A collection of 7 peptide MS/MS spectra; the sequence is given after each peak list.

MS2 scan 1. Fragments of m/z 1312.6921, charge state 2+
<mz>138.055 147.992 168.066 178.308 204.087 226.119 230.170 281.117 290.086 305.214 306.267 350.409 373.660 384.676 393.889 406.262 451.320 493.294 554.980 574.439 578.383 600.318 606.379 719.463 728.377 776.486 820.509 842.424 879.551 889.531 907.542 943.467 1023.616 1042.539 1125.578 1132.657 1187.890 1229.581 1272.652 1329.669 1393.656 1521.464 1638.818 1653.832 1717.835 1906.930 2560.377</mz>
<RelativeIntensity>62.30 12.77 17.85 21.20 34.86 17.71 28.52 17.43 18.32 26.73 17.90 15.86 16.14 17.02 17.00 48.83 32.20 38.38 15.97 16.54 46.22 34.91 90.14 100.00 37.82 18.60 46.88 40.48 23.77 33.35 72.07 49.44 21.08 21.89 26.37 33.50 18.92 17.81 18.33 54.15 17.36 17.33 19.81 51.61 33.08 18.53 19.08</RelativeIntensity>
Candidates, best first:
- [+304.2071]-TSLLTSPQVGFM[+15.9949]VTNQC[+45.9877]K[+304.2071] (90%)
Protein's organism: Mus musculus
Peaks accounted for:
226.119,internal PQ
305.214,tag ion
406.262,b1
451.320,y1
493.294,b2
578.383,a3
600.318,y2
606.379,b3
719.463,b4
728.377,y3
820.509,b5
842.424,y4
879.551,a6
889.531,b6-H2O
907.542,b6
943.467,y5
1042.539,y6
1125.578,y7-CH4SO
1132.657,b8
1329.669,y9-CH4SO
1393.656,y9
1653.832,y12-CH4SO
1717.835,y12

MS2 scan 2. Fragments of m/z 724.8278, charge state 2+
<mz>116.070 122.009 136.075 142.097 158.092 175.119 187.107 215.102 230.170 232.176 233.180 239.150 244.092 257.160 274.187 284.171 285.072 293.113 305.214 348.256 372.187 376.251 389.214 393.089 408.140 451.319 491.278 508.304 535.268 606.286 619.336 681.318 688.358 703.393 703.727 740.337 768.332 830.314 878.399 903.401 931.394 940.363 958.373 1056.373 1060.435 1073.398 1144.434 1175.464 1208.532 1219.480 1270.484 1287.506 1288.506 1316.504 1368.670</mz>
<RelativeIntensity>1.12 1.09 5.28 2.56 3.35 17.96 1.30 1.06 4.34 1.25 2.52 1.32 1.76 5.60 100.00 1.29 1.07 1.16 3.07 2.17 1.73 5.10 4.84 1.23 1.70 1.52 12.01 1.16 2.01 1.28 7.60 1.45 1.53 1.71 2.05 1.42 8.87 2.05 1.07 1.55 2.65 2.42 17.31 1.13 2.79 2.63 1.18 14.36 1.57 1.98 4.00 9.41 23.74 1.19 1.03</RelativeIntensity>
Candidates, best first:
- [+304.2071]-ADQC[+45.9877]YEDVR (90%)
Protein's organism: Mus musculus
Peaks accounted for:
136.075,immonium Y
158.092,y1-NH3
175.119,y1
187.107,internal DV-CO
215.102,internal DV
244.092,internal DQ
257.160,y2-NH3
274.187,y2
293.113,internal YE
305.214,tag ion
348.256,a1
372.187,y3-NH3
376.251,b1
389.214,y3
393.089,internal DQC[+45.9877]
408.140,internal YED
491.278,b2
619.336,b3
681.318,y5
740.337,a4
768.332,b4
830.314,y6
903.401,a5
931.394,b5
940.363,y7-H2O
958.373,y7
1056.373,y8-NH3
1060.435,b6
1073.398,y8
1175.464,b7

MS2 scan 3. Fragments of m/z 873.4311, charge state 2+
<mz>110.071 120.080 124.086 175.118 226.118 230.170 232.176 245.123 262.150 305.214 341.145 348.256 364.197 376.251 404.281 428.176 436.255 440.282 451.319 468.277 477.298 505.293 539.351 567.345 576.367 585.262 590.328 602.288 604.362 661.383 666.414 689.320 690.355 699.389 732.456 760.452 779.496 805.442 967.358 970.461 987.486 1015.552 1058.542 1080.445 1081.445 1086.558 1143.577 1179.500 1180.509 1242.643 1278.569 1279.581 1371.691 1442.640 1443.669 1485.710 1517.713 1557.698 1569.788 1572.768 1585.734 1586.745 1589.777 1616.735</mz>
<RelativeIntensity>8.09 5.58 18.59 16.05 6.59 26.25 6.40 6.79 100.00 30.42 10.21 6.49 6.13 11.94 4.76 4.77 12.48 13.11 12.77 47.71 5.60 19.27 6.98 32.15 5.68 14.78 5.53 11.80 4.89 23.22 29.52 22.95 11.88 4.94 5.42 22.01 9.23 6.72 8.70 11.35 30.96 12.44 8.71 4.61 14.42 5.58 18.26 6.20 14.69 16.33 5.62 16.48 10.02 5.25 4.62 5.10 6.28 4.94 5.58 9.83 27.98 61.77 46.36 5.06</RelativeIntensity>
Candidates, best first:
- [+304.2071]-YVVLC[+45.9877]ESPQDSR (90%)
Protein's organism: Mus musculus
Peaks accounted for:
175.118,y1
245.123,y2-NH3
262.150,y2
305.214,tag ion
341.145,internal PQD
428.176,internal SPQD
440.282,a1
468.277,b1
539.351,a2
567.345,b2
585.262,y5-NH3
602.288,y5
666.414,b3
689.320,y6
779.496,b4
967.358,y8
1080.445,y9
1179.500,y10
1278.569,y11

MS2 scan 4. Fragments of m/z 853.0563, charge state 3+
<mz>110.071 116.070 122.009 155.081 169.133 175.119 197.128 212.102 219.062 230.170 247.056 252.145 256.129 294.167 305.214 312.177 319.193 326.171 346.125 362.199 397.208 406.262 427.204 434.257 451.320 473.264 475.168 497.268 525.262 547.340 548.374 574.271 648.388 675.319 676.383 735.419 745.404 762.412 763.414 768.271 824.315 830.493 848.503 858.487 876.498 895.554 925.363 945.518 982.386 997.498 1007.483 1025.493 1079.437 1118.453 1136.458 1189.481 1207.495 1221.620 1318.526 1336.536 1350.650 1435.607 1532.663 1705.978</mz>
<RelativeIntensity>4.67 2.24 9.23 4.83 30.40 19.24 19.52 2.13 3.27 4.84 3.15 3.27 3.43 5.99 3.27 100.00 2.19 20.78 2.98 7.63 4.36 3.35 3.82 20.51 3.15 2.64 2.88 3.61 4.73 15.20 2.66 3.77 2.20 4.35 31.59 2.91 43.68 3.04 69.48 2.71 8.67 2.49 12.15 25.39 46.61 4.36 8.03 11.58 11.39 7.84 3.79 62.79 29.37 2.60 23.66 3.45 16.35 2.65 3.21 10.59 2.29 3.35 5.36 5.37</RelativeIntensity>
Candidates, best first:
- [+304.2071]-ELESLC[+45.9877]PVEAGPGTC[+45.9877]TFDHR (90%)
Protein's organism: Mus musculus
Peaks accounted for:
110.071,immonium H
155.081,internal GP
169.133,internal PV-CO
175.119,y1
197.128,internal PV
212.102,internal GPG
219.062,internal C[+45.9877]P-CO
247.056,internal C[+45.9877]P
256.129,internal PGT
294.167,y2-H2O
305.214,tag ion
312.177,y2
326.171,internal PVE
346.125,internal C[+45.9877]PV
397.208,internal PVEA
406.262,a1
427.204,y3
434.257,b1
475.168,internal C[+45.9877]PVE
547.340,b2
574.271,y4
648.388,a3
675.319,y5
676.383,b3
735.419,a4
745.404,b4-H2O
763.414,b4
824.315,y6
848.503,a5
858.487,b5-H2O
876.498,b5
925.363,y7
982.386,y8
997.498,a6
1007.483,b6-H2O
1025.493,b6
1079.437,y9
1118.453,y10-H2O
1136.458,y10
1189.481,y11-H2O
1207.495,y11
1221.620,b8
1318.526,y12-H2O
1336.536,y12
1350.650,b9
1435.607,y13
1532.663,y14

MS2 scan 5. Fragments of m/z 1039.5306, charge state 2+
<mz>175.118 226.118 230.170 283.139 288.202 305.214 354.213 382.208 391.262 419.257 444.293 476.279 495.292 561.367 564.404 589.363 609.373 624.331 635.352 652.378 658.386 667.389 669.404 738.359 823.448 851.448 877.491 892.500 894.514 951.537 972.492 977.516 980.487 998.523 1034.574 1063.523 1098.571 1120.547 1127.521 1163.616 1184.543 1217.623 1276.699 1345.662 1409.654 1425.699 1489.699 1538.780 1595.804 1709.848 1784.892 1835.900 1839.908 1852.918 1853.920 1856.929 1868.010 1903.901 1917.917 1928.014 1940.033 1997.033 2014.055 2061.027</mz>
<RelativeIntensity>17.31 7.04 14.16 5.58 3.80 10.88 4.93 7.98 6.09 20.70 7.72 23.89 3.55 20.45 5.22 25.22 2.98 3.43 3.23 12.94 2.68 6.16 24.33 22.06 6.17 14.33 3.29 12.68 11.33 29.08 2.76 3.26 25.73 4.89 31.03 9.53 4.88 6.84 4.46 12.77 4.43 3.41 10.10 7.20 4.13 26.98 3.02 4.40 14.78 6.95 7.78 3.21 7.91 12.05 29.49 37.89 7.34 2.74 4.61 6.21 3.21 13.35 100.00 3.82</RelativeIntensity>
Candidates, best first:
- [+304.2071]-NGIC[+45.9877]LEM[+15.9949]GPQPQGVLR (90%)
Protein's organism: Mus musculus
Peaks accounted for:
175.118,y1
283.139,internal GPQ
288.202,y2
305.214,tag ion
382.208,internal PQGV
391.262,a1
419.257,b1
444.293,y4
476.279,b2
495.292,internal PQGVL
561.367,a3
589.363,b3
652.378,y6-NH3
669.404,y6
738.359,b4
823.448,a5
851.448,b5
877.491,y8-NH3
894.514,y8
951.537,y9
980.487,b6
1034.574,y10-CH4SO
1063.523,b7-CH4SO
1098.571,y10
1120.547,b8-CH4SO
1127.521,b7
1163.616,y11-CH4SO
1184.543,b8
1276.699,y12-CH4SO
1345.662,b10-CH4SO
1409.654,b10
1425.699,y13-CH4SO
1489.699,y13
1538.780,y14-CH4SO
1595.804,y15-CH4SO

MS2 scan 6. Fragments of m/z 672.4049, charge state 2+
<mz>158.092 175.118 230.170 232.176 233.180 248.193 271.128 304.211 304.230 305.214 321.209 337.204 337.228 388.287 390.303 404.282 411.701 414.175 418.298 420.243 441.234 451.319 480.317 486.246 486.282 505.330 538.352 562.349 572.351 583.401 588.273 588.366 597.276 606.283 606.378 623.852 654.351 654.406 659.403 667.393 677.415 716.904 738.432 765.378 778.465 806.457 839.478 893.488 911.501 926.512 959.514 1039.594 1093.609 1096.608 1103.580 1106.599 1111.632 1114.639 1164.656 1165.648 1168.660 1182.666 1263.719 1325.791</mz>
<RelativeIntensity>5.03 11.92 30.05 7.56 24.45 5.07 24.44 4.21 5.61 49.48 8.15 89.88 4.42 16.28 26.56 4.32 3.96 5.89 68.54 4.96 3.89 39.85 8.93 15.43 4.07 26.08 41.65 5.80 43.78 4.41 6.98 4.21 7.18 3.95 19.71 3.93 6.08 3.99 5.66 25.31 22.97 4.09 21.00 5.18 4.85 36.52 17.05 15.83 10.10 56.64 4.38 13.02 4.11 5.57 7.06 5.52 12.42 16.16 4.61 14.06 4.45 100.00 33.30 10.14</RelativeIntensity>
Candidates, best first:
- [TMTpro]-LSTAESK[TMTpro] (99%)
Molecular formula: C46[13C]14H104N10[15N]4O19; Protein's organism: Mus musculus; Residues the ladder does not order: none
Peaks accounted for:
305.214,tag ion
390.303,a1
418.298,b1
420.243,y5 2+
451.319,y1
505.330,b2
538.352,y2
588.366,b3-H2O
606.378,b3
659.403,b4-H2O
667.393,y3
677.415,b4
738.432,y4
778.465,a5
806.457,b5
839.478,y5
893.488,b6
926.512,y6

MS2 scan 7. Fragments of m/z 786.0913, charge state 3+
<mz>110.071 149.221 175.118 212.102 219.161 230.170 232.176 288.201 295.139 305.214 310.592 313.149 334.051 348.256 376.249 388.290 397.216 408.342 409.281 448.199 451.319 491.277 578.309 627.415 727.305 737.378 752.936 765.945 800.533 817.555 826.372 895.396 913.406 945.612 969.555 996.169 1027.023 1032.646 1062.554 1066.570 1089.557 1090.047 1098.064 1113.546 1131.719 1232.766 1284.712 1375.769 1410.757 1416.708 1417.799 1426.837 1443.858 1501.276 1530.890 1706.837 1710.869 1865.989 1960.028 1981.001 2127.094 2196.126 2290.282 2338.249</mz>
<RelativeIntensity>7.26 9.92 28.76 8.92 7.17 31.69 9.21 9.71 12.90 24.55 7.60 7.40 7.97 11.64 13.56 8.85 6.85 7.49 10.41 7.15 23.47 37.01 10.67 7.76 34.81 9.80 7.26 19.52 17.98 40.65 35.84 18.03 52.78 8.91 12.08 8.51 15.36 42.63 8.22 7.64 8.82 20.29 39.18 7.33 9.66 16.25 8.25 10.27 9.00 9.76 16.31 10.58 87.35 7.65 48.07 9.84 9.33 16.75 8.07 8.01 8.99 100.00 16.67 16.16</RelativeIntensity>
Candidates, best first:
- [+304.2071]-ADSC[+45.9877]VSPNTVSQPLK[+304.2071]R (90%)
Protein's organism: Mus musculus
Peaks accounted for:
175.118,y1
212.102,internal PN
295.139,internal PNT-H2O
305.214,tag ion
313.149,internal PNT
348.256,a1
376.249,b1
409.281,y4 2+
491.277,b2
578.309,b3
727.305,b4
765.945,y11 2+
800.533,y4-NH3
817.555,y4
826.372,b5
895.396,b6-H2O
913.406,b6
945.612,y5
1032.646,y6
1131.719,y7
1232.766,y8
1426.837,y10-NH3
1443.858,y10
1530.890,y11
1865.989,y14
1981.001,y15

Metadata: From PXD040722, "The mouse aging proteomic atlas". The sample was sourced from Mus musculus. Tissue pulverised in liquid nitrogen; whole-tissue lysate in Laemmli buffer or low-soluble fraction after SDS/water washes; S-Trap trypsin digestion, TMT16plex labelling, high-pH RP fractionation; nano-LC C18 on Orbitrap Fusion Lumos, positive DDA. The sample was digested using trypsin. The mass spectrometer was Orbitrap Fusion Lumos.